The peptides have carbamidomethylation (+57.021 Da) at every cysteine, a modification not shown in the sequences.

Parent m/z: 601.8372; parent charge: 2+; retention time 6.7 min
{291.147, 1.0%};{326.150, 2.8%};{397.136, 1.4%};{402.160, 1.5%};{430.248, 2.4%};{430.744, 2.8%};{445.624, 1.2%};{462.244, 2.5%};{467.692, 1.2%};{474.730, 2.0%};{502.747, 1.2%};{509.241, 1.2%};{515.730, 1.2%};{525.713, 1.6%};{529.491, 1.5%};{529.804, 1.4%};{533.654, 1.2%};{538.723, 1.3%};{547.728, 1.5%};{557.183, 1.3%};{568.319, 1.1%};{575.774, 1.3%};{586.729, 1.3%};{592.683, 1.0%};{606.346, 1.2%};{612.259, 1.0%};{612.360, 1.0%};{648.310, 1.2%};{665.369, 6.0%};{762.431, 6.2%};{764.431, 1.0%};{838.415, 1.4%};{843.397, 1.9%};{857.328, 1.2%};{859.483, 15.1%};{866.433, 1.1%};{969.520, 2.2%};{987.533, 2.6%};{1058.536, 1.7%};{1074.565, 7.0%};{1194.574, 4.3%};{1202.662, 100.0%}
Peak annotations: 568.32 = y5, 665.37 = y6 +P, 762.43 = y7 +P, 859.48 = y8 +P, 430.25 = y8^2+, 987.53 = y9 +Q, 1074.57 = y10 +S, 1202.66 = p
First choice: KSQPPPPQPAR
Conf.: very strong
Alternative assignments: none
Formula: C53H87N17O15 | Theoretical neutral mass: 1201.6568 Da | Explained intensity: 73% | Backbone bonds with an ion: 6 of 10 | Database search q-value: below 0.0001 | Source protein: Collagen alpha-3(VI) chain (COL6A3, P12111) | Location: 3078-3088 | Protein's organism: Homo sapiens | Residues the ladder does not order: P7-R11

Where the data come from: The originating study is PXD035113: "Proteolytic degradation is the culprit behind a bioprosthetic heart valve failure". This one is from Homo sapiens. Enzymatic digestion was performed using trypsin. Acquisition was done on maXis.